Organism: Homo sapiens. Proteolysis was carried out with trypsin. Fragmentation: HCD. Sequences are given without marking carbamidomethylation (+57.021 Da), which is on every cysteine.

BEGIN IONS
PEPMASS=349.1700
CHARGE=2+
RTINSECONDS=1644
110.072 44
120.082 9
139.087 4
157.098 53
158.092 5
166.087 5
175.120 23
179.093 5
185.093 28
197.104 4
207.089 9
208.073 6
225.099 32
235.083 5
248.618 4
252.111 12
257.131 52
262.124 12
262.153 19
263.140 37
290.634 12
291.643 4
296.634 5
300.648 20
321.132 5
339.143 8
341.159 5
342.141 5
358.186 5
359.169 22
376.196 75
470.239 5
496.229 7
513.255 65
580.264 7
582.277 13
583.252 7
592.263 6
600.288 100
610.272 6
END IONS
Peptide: PSHNSR
Confidence in the match: fairly high, 90%
Molecular formula: C27H44N12O10; Monoisotopic mass: 696.3303 Da; Mass error: -7.0 ppm; Explained intensity: 81%; Bond coverage: 5 of 5; Protein match: Centrosomal protein of 76 kDa (CEP76, Q8TAP6); Residues: 299-304; Protein's organism: Homo sapiens; Order taken from the database: none
Identified fragments: 175.120 -> y1, 262.153 -> y2, 376.196 -> y3, 513.255 -> y4, 257.131 -> y4++, 600.288 -> y5, 300.648 -> y5++, 185.093 -> b2, 158.092 -> y1-NH3, 358.186 -> y3-H2O, 359.169 -> y3-NH3, 496.229 -> y4-NH3, 248.618 -> y4-NH3++, 582.277 -> y5-H2O, 291.643 -> y5-H2O++, 157.098 -> a2, 197.104 -> internal SH-CO, 207.089 -> internal SH-H2O, 225.099 -> internal SH, 252.111 -> internal HN, 321.132 -> internal SHN-H2O, 339.143 -> internal SHN, 110.072 -> Imm-H